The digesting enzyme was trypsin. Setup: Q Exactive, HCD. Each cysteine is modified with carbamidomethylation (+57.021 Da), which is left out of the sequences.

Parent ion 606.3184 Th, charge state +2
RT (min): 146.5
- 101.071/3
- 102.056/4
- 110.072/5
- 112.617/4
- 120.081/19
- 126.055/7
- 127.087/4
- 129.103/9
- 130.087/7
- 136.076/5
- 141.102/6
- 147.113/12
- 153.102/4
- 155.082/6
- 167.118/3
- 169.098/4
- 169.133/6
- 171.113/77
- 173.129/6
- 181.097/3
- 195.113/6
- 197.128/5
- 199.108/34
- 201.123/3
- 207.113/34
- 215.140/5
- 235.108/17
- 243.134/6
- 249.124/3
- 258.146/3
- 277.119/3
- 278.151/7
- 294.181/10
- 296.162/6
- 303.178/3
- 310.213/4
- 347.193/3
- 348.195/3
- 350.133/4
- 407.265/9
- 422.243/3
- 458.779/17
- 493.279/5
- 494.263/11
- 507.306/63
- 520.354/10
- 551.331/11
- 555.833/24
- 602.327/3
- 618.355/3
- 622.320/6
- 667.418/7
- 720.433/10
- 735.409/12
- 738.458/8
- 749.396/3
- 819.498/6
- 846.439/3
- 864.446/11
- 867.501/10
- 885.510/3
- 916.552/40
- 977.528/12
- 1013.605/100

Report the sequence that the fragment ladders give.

Neutral mass 1210.622 Da (precursor m/z 606.3184, 2+).

y ions read from the C-terminal end; the starting point is water plus a proton (19.018):
y1 147.113: +128.095 = K
y2 294.181: +147.068 = F
y3 422.243: +128.062 = Q
y4 493.279: +71.036 = A
y5 622.320: +129.041 = E
y6 735.409: +113.089 = L/I
y7 864.446: +129.037 = E
y8 977.528: +113.082 = L/I
Subtracting the last y ion from MH+: 234.10 = a gap that may be A + Y, or F + S, or H + P (this step gives no order)

Start at 1.007 (a proton) and follow the b series from the N-terminus:
b2 235.108: +234.101 = a gap that may be A + Y, or F + S, or H + P (this step gives no order)
b3 348.195: +113.087 = L/I

From these steps alone: [234.101]LELEAQFK. Any L could be I.

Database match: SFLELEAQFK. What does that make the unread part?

The gap of 234.101 is SF, calculated 234.100.
Calculated mass 1210.623 Da; observed 1210.622 Da.

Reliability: near certain
Fragment annotation: immonium Q at 101.071, immonium E at 102.056, immonium F at 120.081, y1-H2O at 129.103, y1-NH3 at 130.087, y1 at 147.113, a2 at 207.113, b2 at 235.108, y2 at 294.181, b3 at 348.195, y3 at 422.243, y4 at 493.279, y5 at 622.320, y6 at 735.409, y7-H2O at 846.439, y7 at 864.446, y8 at 977.528